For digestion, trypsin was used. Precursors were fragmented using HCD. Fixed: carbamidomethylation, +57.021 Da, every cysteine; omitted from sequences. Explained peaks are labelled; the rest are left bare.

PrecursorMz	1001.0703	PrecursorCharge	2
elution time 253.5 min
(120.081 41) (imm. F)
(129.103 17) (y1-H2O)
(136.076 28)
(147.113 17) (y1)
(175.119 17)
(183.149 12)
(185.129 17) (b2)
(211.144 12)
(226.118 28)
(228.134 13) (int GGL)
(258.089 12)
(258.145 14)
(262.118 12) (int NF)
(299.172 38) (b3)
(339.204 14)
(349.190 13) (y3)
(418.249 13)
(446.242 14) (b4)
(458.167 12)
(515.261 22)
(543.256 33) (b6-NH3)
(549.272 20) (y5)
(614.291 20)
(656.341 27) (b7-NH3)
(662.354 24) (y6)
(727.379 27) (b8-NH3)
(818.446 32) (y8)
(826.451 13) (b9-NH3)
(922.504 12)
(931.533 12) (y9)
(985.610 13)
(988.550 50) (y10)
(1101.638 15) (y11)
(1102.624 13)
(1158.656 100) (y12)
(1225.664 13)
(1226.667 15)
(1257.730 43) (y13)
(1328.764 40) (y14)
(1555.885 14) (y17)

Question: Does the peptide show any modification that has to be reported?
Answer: Modifications to report: none.

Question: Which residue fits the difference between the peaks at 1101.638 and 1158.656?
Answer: Gap 57.018: glycine (G), residue mass 57.021.

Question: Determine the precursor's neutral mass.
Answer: 2000.126 Da, found by subtracting 1.00728 from the m/z and multiplying the difference by 2.

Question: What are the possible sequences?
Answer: LANFGGLAVGLGLGVLAEMAK 99%

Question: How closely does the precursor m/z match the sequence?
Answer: The theoretical m/z is 1001.0637, which gives an error of +6.6 ppm.